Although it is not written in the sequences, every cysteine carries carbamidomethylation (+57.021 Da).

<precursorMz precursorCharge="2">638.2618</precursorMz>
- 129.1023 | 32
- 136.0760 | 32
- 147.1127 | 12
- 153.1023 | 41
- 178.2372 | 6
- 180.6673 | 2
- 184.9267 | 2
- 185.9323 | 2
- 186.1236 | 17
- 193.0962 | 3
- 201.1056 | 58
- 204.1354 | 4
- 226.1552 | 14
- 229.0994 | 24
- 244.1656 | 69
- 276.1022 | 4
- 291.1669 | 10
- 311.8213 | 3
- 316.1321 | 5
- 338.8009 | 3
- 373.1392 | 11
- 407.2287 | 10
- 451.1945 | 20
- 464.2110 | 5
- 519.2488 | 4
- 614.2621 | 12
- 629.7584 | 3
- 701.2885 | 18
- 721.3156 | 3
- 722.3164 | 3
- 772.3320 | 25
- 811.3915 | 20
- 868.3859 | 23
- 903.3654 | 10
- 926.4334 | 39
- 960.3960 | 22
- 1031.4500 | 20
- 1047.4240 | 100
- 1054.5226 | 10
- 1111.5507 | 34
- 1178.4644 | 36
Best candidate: PMSGMASYCSGK (99%)
Mods: only the fixed ones
Elemental formula: C51H82N14O18S3
Monoisotopic mass: 1274.5094 Da
Precursor error: -0.2 ppm
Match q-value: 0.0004
Annotated peaks: y1 147.11; y2 204.14; y3 291.17; y4 451.19; y5 614.26; y6 701.29; y7 772.33; y8 903.37; y9 960.40; y10 1047.42; y11 1178.46; b2 229.10; b3 316.13; y1-18 129.10; y2-18 186.12; a2 201.11; precursor-17(2+) 629.76; internal MSG 276.10; imm. Y 136.08

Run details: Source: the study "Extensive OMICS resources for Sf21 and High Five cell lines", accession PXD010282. Species in the dataset: Spodoptera frugiperda and Trichoplusia ni. Recorded for this sample: strain: High Five; material: cells; extract: tryptic peptides, high pH reversed-phase prefractionated; method: MaxQuant Andromeda peak list, HCD FTMS. Digested with trypsin. These are deconvoluted peaks, so an ion of higher charge, the precursor included, can appear at its 1+ m/z.